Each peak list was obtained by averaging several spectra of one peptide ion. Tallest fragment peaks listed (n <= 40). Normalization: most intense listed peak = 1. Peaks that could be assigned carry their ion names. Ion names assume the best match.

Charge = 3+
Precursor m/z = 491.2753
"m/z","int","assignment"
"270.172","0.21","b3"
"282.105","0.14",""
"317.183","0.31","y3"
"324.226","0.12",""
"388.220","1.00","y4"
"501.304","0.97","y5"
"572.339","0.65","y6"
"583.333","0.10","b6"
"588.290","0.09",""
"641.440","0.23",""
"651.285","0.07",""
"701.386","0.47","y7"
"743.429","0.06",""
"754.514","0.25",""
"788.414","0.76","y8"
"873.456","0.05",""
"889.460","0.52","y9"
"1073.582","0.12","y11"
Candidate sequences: {"GLVEAITSEALAAAR": "99%"}
Elemental formula: C63H110N18O22
Intensity explained: 83%
Order taken from the database: G1-V3, A5-I6, A13-R15

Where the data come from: Sample origin: Zea mays. Fragmentation type: CID.